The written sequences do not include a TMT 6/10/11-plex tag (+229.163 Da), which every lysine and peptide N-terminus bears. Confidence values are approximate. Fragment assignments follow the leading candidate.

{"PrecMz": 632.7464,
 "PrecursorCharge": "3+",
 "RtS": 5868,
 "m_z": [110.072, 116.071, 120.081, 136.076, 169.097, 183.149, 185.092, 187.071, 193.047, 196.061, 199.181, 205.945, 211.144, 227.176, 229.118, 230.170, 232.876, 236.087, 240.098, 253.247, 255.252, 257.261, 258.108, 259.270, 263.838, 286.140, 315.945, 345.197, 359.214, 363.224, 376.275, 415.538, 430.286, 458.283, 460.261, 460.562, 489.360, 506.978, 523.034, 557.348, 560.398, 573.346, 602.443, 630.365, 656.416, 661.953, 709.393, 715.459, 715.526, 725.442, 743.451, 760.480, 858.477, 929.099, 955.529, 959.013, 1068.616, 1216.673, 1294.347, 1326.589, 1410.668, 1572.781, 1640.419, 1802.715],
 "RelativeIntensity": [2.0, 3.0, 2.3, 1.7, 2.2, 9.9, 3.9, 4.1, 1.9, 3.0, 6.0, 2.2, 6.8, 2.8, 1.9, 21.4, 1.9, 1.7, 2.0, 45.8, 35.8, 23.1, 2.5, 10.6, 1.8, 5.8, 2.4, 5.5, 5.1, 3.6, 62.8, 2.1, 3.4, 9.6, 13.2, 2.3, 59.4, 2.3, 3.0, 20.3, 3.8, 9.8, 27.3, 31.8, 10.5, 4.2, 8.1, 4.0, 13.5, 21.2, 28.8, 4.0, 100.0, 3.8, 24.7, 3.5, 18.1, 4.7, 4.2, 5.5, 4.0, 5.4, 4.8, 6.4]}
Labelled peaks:
  376.28 y1
  489.36 y2
  602.44 y3
  715.53 y4
  359.21 b1
  460.26 b2
  573.35 b3
  630.37 b4
  743.45 b5
  858.48 b6
  955.53 b7
  1068.62 b8
  725.44 b5-H2O
  715.46 a5
  183.15 int(PL-CO)
  199.18 int(LI-CO)
  211.14 int(PL)
  227.18 int(LI)
  229.12 int(LD)
  286.14 int(GLD)
  230.17 tag ion
Top hit: ETIGLDPLILILK, probability 0.99
Modified residues: only the fixed ones | Intensity explained: 63% | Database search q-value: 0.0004 | Source protein: Golgin candidate 6 (KIW84_011357, A0A9D5BEQ3) | Taxon: Pisum sativum | Neutral mass: 1895.217 Da

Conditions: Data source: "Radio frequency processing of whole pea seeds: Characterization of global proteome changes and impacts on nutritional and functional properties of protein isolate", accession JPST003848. Sample: Lathyrus oleraceus subsp. oleraceus. Recorded for this sample: material: seed protein isolate. Peptides were generated by digestion with trypsin. The peptides were measured on Q Exactive.